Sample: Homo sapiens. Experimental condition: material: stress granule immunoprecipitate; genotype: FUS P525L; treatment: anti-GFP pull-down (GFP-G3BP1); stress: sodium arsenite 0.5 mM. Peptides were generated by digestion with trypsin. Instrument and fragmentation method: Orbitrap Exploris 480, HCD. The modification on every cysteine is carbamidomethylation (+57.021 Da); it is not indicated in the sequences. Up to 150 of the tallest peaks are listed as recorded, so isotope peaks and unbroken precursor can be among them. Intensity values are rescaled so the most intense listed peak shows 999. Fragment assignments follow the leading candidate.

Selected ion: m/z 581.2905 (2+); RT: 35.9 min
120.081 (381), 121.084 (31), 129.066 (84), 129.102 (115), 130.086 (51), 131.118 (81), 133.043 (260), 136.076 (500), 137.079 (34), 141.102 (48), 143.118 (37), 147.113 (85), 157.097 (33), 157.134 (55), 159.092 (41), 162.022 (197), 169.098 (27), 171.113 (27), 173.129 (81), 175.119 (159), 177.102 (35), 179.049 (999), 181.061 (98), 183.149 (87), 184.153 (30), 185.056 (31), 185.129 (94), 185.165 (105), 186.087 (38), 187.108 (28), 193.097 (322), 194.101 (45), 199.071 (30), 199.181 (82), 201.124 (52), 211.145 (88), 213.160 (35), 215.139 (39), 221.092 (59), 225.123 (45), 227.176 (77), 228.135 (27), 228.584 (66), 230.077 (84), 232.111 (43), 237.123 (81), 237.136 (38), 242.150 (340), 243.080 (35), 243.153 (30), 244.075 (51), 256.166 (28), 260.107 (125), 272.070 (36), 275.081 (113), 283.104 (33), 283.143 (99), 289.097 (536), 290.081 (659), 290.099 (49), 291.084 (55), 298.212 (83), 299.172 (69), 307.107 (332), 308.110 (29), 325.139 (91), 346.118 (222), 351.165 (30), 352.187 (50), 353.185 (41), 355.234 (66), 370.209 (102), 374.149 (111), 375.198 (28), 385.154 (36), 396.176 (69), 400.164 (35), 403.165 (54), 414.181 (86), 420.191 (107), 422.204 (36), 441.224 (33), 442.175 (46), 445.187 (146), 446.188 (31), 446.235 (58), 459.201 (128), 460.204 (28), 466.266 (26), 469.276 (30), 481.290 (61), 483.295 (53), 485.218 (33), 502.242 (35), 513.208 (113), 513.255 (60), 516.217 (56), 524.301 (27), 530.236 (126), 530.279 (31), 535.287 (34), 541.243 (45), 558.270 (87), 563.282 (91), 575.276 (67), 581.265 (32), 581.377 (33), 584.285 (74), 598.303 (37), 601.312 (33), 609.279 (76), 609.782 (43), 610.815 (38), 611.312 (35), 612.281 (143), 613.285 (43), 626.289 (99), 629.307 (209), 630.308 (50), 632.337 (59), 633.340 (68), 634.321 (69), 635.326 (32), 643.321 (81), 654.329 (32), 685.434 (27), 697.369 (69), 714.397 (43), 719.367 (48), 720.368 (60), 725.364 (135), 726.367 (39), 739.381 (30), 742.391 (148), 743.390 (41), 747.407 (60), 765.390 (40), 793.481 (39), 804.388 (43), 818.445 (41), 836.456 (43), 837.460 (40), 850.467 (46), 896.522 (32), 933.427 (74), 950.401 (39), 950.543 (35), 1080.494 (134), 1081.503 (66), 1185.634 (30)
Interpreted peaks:
179.049 y1 +C
307.107 y2 +Q
420.191 y3 +L
260.107 b2 +VC
374.149 b3 +N
445.187 b4 +A
558.270 b5 +L
629.307 b6 +A
742.391 b7 +L
289.097 y2-H2O
290.081 y2-NH3
403.165 y3-NH3
541.243 b5-NH3
612.281 b6-NH3
725.364 b7-NH3
232.111 a2
530.279 a5
601.312 a6
714.397 a7
256.166 internal ALA
298.212 internal LAL
299.172 internal NAL
346.118 internal CNA
355.234 internal LLQ
370.209 internal NALA
459.201 internal CNAL
133.043 immonium C(cam)
290.099 y2-H2O isotope
291.084 y2-NH3 isotope
308.110 y2 isotope
446.188 b4 isotope
460.204 internal CNAL isotope
613.285 b6-NH3 isotope
630.308 b6 isotope
726.367 b7-NH3 isotope
743.390 b7 isotope
Top candidate: VCNALALLQC (99%)
Chemical formula: C48H84N14O15S2
Monoisotopic mass: 1160.5682 Da
Backbone bonds with an ion: 8 of 9
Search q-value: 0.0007
From protein: CCR4-NOT transcription complex subunit 9 (CNOT9, Q92600)
Protein positions: 90-99
Organism: Homo sapiens
Specificity: one end was not made by the enzyme